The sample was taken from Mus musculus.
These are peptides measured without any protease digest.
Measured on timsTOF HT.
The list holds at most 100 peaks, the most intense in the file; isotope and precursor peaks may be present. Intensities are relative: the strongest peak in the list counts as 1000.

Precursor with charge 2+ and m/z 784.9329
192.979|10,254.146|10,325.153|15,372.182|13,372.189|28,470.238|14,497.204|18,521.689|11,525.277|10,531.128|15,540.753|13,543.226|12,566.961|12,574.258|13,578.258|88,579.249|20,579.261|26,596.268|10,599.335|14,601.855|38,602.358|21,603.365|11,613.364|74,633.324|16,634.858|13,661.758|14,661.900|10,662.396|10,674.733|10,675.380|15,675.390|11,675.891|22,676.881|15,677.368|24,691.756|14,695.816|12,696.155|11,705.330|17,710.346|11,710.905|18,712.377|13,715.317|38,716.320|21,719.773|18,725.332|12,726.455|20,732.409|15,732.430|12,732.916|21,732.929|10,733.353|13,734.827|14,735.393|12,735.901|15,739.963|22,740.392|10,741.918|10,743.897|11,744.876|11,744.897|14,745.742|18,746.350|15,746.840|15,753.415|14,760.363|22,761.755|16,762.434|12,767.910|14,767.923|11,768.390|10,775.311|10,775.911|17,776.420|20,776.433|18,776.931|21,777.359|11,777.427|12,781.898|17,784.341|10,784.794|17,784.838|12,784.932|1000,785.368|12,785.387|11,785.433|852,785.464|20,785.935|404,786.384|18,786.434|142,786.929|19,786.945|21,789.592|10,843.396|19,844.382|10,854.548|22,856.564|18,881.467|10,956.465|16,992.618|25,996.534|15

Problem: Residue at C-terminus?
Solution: Serine (S)

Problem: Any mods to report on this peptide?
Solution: No.

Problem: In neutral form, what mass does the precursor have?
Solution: 1567.851 Da, found by subtracting 1.00728 from the m/z and multiplying the difference by 2.

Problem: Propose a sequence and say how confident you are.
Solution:
#1 VNSAKIIKHPNFNS (99%)

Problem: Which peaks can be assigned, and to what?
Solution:
372.19: b4
470.24: y8-NH3^2
578.26: y5
579.26: y5 iso1
599.34: y10^2
601.86: b11^2
602.36: b11^2 iso1
613.36: b6
634.86: y11^2
675.39: b12^2
715.32: y6
716.32: y6 iso1
726.46: b7
732.41: b13^2
732.92: b13^2 iso1
735.39: y13^2
735.90: y13^2 iso1
776.42: precursor-NH3^2
784.93: precursor^2
785.43: precursor^2 iso1
785.94: precursor^2 iso2
786.43: precursor^2 iso3
854.55: b8

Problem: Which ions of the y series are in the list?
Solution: y5, y6, y10, y11 and y13.

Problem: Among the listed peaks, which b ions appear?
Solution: b4, b6, b7, b8, b11, b12 and b13.

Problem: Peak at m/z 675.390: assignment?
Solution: m/z 675.390 is due to b12^2, that is, the first 12 residues (VNSAKIIKHPNF), charge 2+.